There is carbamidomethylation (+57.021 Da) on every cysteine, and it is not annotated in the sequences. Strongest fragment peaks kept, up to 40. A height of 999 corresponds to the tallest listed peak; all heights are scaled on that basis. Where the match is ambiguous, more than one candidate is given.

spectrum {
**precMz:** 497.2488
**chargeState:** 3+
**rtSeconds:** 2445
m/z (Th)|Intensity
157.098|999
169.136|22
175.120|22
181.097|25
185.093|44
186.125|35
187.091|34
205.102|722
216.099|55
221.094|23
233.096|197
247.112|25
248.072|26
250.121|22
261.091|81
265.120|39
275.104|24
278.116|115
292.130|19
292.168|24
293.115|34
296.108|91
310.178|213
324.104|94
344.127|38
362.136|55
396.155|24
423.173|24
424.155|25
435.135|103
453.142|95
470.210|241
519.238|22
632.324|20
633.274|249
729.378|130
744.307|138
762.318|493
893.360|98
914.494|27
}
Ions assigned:
ion	m/z
b6	633.274
y6	729.378
y8	914.494
b2	248.072
y1	175.120
y4	519.238
y5	632.324
Proposed peptide: SCSQLGKPLSCPR (90%)
Modifications: only the fixed ones
Elemental formula: C60H104N20O20S2
Calculated monoisotopic mass: 1488.7177 Da
Matched intensity: 10%
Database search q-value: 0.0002
Taxon: Bombyx mori
Neutral mass: 1488.725 Da

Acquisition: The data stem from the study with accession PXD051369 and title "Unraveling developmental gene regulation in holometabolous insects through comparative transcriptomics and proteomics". This one is from Bombyx mori. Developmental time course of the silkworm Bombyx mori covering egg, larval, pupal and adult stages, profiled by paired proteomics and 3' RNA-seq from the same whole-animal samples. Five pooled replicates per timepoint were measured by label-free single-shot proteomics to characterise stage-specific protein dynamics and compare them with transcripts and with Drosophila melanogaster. The sample: material: whole animal; time: egg, freshly laid (white); stage: egg. Digested with trypsin. The mass spectrometer used was Orbitrap Exploris 480, with HCD as the fragmentation method.